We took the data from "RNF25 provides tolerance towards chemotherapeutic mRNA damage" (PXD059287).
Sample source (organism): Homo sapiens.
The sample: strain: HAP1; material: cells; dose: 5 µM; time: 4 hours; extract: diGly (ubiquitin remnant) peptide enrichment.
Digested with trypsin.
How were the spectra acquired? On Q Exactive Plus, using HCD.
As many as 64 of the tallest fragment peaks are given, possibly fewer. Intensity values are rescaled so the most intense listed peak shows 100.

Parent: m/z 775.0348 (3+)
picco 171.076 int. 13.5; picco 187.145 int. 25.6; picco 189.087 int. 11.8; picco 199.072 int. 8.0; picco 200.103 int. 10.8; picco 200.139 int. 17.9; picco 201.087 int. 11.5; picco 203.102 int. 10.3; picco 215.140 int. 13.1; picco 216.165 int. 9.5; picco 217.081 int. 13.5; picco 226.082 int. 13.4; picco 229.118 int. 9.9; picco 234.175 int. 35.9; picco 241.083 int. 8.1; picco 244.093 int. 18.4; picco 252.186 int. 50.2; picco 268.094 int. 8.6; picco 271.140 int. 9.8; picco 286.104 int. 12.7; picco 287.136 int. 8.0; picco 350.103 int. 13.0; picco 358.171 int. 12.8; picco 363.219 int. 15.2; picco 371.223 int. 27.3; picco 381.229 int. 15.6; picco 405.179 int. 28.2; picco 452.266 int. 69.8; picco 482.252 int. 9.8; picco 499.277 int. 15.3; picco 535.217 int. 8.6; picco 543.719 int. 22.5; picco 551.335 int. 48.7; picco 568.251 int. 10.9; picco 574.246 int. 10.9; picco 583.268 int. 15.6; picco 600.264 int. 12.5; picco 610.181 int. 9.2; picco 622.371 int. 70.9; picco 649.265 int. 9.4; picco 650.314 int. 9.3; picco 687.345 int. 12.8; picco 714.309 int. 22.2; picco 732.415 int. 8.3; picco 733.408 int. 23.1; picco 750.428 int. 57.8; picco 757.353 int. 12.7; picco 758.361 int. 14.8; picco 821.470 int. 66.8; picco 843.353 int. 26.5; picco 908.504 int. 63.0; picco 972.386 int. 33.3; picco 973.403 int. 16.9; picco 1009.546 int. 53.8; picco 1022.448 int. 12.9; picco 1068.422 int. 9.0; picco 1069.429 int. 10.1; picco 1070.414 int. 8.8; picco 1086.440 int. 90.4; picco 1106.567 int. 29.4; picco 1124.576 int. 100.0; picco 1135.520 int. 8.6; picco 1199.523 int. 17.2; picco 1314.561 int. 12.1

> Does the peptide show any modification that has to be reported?
Yes. Present: a SILAC label on K2, oxidation on M5 and a SILAC label on K21.

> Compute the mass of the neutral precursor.
2322.083 Da, which is the difference m/z − 1.00728 multiplied by 3.

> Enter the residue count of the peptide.
Peptide length = 21 residues.

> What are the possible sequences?
TK(+4)SDM(ox)MEENIDTSAQAVAETK(+4)
How sure: fairly confident

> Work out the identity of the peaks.
171.08: int TS-H2O
189.09: int TS
199.07: int DT-H2O
200.10: int AQ
201.09: int AE
216.17: b2-H2O
217.08: int DT
226.08: int EN-H2O
229.12: int ID
234.18: b2
244.09: int EN
252.19: y2
271.14: int AQA
287.14: int SAQ
350.10: int SDM(ox)
358.17: int SAQA
363.22: y3-H2O
381.23: y3
452.27: y4
535.22: b9-NH3++
543.72: b9++
551.34: y5
583.27: b5
600.26: b10++
622.37: y6
649.27: b11-NH3++
650.31: b6-CH4SO
714.31: b6
732.42: y7-H2O
733.41: y7-NH3
750.43: y7
821.47: y8
843.35: b7
908.50: y9
972.39: b8
1009.55: y10
1068.42: b9-H2O
1069.43: b9-H2O 13C
1086.44: b9
1106.57: y11-H2O
1124.58: y11
1135.52: b10-CH4SO
1199.52: b10
1314.56: b11

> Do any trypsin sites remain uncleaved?
No.

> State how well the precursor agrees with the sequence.
m/z (calc) = 775.0342; error = +0.8 ppm.

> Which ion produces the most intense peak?
The annotation at m/z 1124.576 is y11, which stands for the last 11 residues (DTSAQAVAETK), charge 1+.